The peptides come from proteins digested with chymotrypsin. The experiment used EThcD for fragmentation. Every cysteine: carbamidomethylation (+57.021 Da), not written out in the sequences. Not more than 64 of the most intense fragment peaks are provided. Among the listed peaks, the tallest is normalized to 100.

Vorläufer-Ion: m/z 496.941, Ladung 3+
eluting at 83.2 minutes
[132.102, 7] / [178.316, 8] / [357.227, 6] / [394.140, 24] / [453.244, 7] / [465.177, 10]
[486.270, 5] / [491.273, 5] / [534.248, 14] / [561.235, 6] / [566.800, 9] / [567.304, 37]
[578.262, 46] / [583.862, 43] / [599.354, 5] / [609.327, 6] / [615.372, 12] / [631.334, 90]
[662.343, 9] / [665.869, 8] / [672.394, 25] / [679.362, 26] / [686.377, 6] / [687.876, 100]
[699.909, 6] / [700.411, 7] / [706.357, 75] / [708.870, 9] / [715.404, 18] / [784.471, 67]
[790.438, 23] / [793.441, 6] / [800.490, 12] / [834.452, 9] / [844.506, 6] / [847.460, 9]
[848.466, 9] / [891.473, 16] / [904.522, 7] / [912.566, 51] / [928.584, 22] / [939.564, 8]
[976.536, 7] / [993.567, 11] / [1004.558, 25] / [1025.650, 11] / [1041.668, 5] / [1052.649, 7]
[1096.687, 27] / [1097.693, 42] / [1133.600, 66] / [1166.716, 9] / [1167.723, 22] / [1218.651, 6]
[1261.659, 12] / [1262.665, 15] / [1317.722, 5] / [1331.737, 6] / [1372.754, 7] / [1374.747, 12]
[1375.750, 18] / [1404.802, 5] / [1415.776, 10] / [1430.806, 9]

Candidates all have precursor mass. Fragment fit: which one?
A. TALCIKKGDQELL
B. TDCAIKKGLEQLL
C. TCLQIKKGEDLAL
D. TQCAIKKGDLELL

Answer B: TDCAIKKGLEQLL.

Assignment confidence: firm
Ions assigned: 132.10 (y1); 615.37 (y5); 672.39 (y6); 800.49 (y7); 928.58 (y8); 1041.67 (y9); 357.23 (z3); 486.27 (z4); 599.35 (z5); 784.47 (z7); 912.57 (z8); 1025.65 (z9); 1096.69 (z10); 686.38 (z12^2); 561.24 (b5); 679.36 (b12^2); 394.14 (c3); 465.18 (c4); 578.26 (c5); 706.36 (c6); 834.45 (c7); 891.47 (c8); 1004.56 (c9); 1133.60 (c10); 567.30 (c10^2); 1261.66 (c11); 631.33 (c11^2); 1374.75 (c12); 687.88 (c12^2); 1097.69 (z10+H); 1372.75 (z12+H); 1262.67 (c11 iso1); 1375.75 (c12 iso1)